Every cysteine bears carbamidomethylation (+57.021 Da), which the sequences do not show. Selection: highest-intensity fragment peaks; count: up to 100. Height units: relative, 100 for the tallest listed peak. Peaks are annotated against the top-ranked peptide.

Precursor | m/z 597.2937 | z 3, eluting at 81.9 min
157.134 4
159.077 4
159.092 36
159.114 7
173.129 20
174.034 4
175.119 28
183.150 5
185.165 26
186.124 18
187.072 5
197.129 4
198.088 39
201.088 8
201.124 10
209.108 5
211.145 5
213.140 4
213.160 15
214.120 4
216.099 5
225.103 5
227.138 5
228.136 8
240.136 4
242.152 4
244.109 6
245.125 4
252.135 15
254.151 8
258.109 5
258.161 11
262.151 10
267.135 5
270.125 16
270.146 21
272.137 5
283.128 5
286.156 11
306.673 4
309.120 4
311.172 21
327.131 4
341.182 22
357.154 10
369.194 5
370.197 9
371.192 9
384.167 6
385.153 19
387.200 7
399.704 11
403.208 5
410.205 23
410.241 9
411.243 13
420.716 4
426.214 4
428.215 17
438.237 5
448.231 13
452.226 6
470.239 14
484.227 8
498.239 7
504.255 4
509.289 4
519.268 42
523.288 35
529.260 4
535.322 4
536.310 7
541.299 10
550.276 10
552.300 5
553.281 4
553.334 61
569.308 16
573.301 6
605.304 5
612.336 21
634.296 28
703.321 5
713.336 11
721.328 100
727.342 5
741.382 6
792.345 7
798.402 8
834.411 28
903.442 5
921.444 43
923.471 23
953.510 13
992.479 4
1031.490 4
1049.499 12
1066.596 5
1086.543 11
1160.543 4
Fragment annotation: 175.12 (y1) | 262.15 (y2) | 448.23 (y3) | 519.27 (y4) | 634.30 (y5) | 721.33 (y6) | 834.41 (y7) | 921.44 (y8) | 992.48 (y9) | 1049.50 (y10) | 270.15 (b2) | 341.18 (b3) | 428.22 (b4) | 541.30 (b5) | 612.34 (b6) | 741.38 (b7) | 798.40 (b8) | 245.13 (y2-NH3) | 703.32 (y6-H2O) | 903.44 (y8-H2O) | 1031.49 (y10-H2O) | 1160.54 (y11-H2O) | 252.14 (b2-H2O) | 410.21 (b4-H2O) | 523.29 (b5-H2O) | 242.15 (a2) | 159.08 (internal AS) | 173.13 (internal SL-CO) | 187.07 (internal EG) | 198.09 (internal GAS-H2O) | 201.09 (internal AE) | 201.12 (internal SL) | 216.10 (internal GAS) | 258.11 (internal AEG) | 371.19 (internal LAEG) | 159.09 (imm W)
Peptide call: [+42.0106]-VQASLAEGASLSDAWSR (85%)
PTMs: acetylation on the N-terminus
Elemental formula: C76H120N22O28
Precursor mass error: -2.8 ppm
Explained intensity: 53%
Bonds covered: 15 of 16
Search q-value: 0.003
Source protein: Photosystem II CP47 reaction center protein (psbB, P37255)
Position in protein: 288-304
Species: Chlamydomonas reinhardtii
Residues whose order the peaks leave open: V1-Q2

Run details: Species sampled: Chlamydomonas reinhardtii. The peptides come from proteins digested with trypsin. For these measurements the instrument was Orbitrap Exploris 480.